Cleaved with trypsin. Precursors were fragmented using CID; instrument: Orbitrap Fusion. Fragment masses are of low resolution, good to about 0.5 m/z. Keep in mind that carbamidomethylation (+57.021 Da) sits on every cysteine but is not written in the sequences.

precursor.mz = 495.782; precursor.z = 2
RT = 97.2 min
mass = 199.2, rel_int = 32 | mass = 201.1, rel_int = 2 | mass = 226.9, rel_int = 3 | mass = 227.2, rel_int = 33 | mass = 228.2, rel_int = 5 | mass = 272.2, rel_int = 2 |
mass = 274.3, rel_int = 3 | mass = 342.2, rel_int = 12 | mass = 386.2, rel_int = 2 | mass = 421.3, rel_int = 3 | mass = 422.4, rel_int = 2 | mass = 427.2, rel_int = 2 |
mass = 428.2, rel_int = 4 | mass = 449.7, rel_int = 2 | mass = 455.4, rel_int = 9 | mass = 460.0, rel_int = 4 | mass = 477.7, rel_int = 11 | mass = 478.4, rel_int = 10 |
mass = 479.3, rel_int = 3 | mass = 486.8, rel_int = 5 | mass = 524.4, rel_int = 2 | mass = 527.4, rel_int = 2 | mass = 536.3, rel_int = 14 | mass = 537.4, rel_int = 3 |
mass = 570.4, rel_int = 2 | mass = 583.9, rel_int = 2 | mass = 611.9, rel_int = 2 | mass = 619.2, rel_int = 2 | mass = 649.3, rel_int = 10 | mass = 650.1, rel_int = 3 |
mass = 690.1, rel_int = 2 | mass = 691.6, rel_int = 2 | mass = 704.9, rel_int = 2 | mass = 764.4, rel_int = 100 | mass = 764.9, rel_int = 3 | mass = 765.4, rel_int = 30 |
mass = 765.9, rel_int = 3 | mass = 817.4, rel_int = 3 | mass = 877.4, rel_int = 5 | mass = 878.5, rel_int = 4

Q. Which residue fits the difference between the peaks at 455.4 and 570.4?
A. The observed gap, 115.0, agrees with the residue mass of aspartate (D), 115.0.

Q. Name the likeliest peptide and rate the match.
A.
- LLDLDFVR (high, 99%)

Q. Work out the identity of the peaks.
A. a2 (199.2) | b2 (227.2) | y2 (274.3) | b3 (342.2) | y3 (421.3) | b4 (455.4) | p-H2O^2 (486.8) | y4 (536.3) | y4 isotope (537.4) | b5 (570.4) | y5 (649.3) | y6 (764.4) | y7 (877.4) | y7 isotope (878.5)